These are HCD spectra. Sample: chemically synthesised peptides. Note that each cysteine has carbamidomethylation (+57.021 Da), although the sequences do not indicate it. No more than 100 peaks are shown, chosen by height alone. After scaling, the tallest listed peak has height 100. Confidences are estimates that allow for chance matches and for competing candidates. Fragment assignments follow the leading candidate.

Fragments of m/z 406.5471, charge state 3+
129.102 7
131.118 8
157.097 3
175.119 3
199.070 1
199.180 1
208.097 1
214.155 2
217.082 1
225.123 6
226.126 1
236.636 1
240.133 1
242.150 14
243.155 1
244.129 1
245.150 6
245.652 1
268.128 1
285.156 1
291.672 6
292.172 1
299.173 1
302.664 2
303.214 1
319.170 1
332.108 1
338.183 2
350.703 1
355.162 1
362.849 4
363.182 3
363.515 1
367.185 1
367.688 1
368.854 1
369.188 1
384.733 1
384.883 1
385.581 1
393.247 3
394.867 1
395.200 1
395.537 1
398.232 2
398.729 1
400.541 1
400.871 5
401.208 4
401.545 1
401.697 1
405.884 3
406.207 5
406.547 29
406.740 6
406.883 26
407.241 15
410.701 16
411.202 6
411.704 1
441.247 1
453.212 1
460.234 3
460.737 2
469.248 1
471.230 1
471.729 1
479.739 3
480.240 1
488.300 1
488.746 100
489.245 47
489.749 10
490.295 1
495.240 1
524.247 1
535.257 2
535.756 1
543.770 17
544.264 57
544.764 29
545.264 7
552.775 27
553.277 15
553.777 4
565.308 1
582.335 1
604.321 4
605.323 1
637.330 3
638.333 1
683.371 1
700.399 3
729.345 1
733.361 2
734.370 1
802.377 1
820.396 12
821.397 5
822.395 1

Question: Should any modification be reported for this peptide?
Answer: No.

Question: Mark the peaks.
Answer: y1 +R 175.119; y2 +K 303.214; y3++ +W 245.150; y4 +D 604.321; y4++ 302.664; y5 +E 733.361; y5++ 367.185; y6 +S 820.396; y6++ 410.701; y7++ +V 460.234; y8++ +G 488.746; y9++ +Q 552.775; y9+++ 368.854; b2 +IQ 242.150; b3 +G 299.173; b7 729.345; y3-NH3++ 236.636; y6-H2O 802.377; y6-H2O++ 401.697; y8-H2O++ 479.739; y9-H2O++ 543.770; y9-NH3++ 544.264; b2-NH3 225.123; a2 214.155; p-H2O+++ 400.541; p-NH3+++ 400.871; p+++ 406.547; internal GV-CO 129.102; internal GV 157.097; internal SE-H2O 199.070; internal SE 217.082; internal GVS 244.129; internal QGV 285.156; internal SED 332.108; b2-NH3 iso1 226.126; b2 iso1 243.155; y3++ iso1 245.652; y5++ iso1 367.688; y9+++ iso1 369.188; p-NH3+++ iso1 401.208; p-NH3+++ iso2 401.545; p+++ iso1 406.883; y6++ iso1 411.202; y6++ iso2 411.704; y7++ iso1 460.737; y8-H2O++ iso1 480.240; y8++ iso1 489.245; y8++ iso2 489.749; y9-NH3++ iso1 544.764; y9-NH3++ iso2 545.264; y9++ iso1 553.277; y9++ iso2 553.777; y4 iso1 605.323; y5 iso1 734.370; y6 iso1 821.397; y6 iso2 822.395

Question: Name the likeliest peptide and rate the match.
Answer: IQGVSEDWKR, 0.99